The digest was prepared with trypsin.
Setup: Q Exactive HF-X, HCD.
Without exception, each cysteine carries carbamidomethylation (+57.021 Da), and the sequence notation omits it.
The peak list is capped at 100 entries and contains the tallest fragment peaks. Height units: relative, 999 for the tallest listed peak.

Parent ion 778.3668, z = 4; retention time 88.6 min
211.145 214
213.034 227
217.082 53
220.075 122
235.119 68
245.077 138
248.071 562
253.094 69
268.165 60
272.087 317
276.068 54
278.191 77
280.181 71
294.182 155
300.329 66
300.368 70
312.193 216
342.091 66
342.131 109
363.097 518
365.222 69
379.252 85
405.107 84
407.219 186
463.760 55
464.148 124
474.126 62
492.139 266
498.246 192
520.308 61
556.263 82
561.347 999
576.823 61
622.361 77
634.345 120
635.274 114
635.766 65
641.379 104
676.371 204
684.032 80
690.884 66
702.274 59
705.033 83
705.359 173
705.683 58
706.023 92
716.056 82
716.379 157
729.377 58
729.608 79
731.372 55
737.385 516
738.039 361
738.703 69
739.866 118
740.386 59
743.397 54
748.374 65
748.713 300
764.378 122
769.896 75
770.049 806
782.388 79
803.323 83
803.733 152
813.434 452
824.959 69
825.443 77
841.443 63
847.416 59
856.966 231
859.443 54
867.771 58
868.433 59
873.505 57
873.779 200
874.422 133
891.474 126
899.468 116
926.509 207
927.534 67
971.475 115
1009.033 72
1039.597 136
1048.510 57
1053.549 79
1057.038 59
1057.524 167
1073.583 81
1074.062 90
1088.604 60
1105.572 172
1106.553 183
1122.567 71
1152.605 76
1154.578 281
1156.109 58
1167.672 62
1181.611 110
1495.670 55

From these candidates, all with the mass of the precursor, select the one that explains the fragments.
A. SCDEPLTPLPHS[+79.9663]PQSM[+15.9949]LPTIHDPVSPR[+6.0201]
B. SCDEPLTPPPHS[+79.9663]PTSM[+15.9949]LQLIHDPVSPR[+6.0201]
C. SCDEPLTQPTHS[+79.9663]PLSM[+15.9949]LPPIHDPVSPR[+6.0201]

Result: B, SCDEPLTPPPHS[+79.9663]PTSM[+15.9949]LQLIHDPVSPR[+6.0201]. Matching the b and y ions to the spectrum gives 17 for A, 22 for B and 18 for C.

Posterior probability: 0.90
Ion assignments: 211.145 = int(PL), 217.082 = int(DE-28), 220.075 = a2, 235.119 = int(PH), 245.077 = int(DE), 248.071 = b2, 253.094 = int(HD), 276.068 = int(CD), 278.191 = y2, 294.182 = int(PLT-18), 312.193 = int(PLT), 342.131 = int(DEP), 363.097 = b3, 365.222 = y3, 405.107 = int(CDE), 407.219 = y7(2+), 463.760 = y8(2+), 464.148 = a4, 474.126 = b4-18, 492.139 = b4, 520.308 = y9(2+), 561.347 = y5, 676.371 = y6, 702.274 = b6, 770.049 = y20(3+), 803.323 = b7, 803.733 = y21(3+), 813.434 = y7, 824.959 = y15-64(2+), 856.966 = y15(2+), 873.779 = y23(3+), 891.474 = y16-98(2+), 926.509 = y8, 1039.597 = y9, 1048.510 = y18-18(2+), 1057.038 = y19-98(2+), 1057.524 = y18(2+), 1105.572 = y20-98(2+), 1122.567 = y20-64(2+), 1154.578 = y20(2+), 1156.109 = y21-98(2+), 1167.672 = y10